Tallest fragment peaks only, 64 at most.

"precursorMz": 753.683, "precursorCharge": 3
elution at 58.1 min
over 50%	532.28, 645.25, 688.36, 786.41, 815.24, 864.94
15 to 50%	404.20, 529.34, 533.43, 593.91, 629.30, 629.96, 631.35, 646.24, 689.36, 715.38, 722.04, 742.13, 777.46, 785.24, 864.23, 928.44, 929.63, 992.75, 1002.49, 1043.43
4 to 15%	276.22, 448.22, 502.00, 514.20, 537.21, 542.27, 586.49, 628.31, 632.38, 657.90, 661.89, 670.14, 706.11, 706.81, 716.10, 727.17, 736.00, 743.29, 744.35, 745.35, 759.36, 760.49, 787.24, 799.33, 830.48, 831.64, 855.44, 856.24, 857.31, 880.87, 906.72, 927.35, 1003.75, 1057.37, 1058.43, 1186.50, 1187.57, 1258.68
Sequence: [+229.1629]-GDENPGEEEAGDAAGVQQTR 0.99
PTMs: a TMT 6/10/11-plex tag on the N-terminus; Protein match: Tim44-like domain-containing protein (PAPYR_7077, A0ABQ8UE10); Residues the ladder does not order: G1-E3, P5-G6, G11-D12
Assignments: 276.22 y2, 404.20 y3, 532.28 y4, 631.35 y5, 688.36 y6, 759.36 y7, 830.48 y8, 1002.49 y10, 502.00 y10²⁺, 537.21 y11²⁺, 864.94 y17²⁺, 645.25 b4, 799.33 b6, 1057.37 b8, 1186.50 b9, 593.91 b9²⁺, 629.30 b10²⁺, 715.38 b12²⁺, 786.41 b14²⁺, 815.24 b15²⁺, 864.23 b16²⁺, 992.75 b18²⁺, 1043.43 b19²⁺, 722.04 y14-H2O²⁺, 628.31 b4-NH3, 777.46 b14-H2O²⁺, 855.44 b16-H2O²⁺, 928.44 b7 or b17²⁺, 533.43 y4 iso1, 632.38 y5 iso1, 646.24 b4 iso1, 689.36 y6 iso1, 1187.57 b9 iso1

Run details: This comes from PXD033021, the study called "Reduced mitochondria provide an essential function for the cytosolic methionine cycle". The material is from Paratrimastix pyriformis. Experimental condition: material: cells; tmt channels: differential centrifugation subcellular fractions (LOPIT). Proteolytic enzyme: trypsin. Instrument and fragmentation method: Orbitrap Fusion, CID. Fragment m/z values are accurate only to about 0.5.